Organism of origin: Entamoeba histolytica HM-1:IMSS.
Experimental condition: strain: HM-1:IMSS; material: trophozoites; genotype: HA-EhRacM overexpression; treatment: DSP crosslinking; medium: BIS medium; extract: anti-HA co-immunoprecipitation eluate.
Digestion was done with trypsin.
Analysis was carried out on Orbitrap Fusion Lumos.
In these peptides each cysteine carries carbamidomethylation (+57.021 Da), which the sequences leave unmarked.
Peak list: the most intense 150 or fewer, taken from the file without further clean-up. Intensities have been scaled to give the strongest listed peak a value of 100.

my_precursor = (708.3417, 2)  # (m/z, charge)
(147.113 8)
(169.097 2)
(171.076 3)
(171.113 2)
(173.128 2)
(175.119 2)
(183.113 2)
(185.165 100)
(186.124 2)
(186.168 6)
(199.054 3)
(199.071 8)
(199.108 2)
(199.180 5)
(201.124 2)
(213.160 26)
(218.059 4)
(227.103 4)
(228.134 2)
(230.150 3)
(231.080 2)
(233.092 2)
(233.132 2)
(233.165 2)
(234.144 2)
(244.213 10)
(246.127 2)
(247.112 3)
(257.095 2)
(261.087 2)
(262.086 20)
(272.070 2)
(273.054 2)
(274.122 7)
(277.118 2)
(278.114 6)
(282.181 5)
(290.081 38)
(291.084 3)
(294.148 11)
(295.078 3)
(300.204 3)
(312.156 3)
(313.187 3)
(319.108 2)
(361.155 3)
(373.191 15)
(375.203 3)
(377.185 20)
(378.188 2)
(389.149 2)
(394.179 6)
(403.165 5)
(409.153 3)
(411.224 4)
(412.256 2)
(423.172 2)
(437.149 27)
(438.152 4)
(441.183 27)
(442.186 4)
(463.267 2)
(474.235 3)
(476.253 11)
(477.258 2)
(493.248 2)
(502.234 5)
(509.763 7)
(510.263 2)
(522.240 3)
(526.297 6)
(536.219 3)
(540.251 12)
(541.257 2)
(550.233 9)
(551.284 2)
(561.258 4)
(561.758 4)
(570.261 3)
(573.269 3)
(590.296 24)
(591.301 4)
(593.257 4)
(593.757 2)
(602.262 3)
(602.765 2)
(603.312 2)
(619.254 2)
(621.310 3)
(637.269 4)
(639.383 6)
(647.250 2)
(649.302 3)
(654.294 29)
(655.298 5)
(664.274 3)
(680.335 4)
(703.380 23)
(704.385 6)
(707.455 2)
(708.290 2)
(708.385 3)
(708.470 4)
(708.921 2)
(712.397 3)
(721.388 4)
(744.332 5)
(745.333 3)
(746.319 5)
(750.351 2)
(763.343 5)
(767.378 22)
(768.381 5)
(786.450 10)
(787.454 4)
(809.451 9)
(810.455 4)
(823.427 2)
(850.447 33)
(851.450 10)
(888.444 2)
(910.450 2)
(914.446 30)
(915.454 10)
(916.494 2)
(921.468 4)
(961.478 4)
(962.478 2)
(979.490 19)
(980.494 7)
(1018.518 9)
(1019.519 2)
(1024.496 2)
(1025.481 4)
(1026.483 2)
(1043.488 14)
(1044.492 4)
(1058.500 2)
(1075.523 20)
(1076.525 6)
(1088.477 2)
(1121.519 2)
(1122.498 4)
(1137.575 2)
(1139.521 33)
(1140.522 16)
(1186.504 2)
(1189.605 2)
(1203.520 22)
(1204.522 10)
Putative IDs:
1. VICEFLNVM(ox)M(ox)K [secure]
Modifications: oxidation on M9 and oxidation on M10
Elemental formula: C61H102N14O18S3
Calculated monoisotopic mass: 1414.6659 Da
Matched intensity: 64%
Backbone bonds with an ion: 9 of 10
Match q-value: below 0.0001
Protein: 40S ribosomal protein S15a, putative (EHI_073600, C4LXM0)
Protein's organism: Entamoeba histolytica
Observed mass: 1414.669 Da
Order taken from the database: V1-I2
Fragment assignments:
mz,ion
147.113,y1
185.165,a2
186.168,a2 isotope
213.160,b2
230.150,y2-CH4SO
294.148,y2
361.155,int. NVM(ox)
373.191,b3
375.203,int. FLN
377.185,y3-CH4SO
378.188,y3-CH4SO isotope
403.165,int. ICE
423.172,y3-H2O
437.149,int. CEF
438.152,int. CEF isotope
441.183,y3
442.186,y3 isotope
474.235,a4
476.253,y4-CH4SO
477.258,y4-CH4SO isotope
502.234,b4
522.240,y4-H2O
540.251,y4
541.257,y4 isotope
550.233,int. ICEF
570.261,y9-CH4SO^2+
590.296,y5-CH4SO
591.301,y5-CH4SO isotope
593.257,y9-H2O^2+
593.757,y9-H2O^2+ isotope
602.262,y9^2+
602.765,y9^2+ isotope
621.310,a5
637.269,y5-NH3
649.302,b5
654.294,y5
655.298,y5 isotope
703.380,y6-CH4SO
704.385,y6-CH4SO isotope
750.351,y6-NH3
767.378,y6
768.381,y6 isotope
850.447,y7-CH4SO
851.450,y7-CH4SO isotope
914.446,y7
915.454,y7 isotope
979.490,y8-CH4SO
980.494,y8-CH4SO isotope
1025.481,y8-H2O
1026.483,y8-H2O isotope
1043.488,y8
1044.492,y8 isotope
1139.521,y9-CH4SO
1140.522,y9-CH4SO isotope
1203.520,y9
1204.522,y9 isotope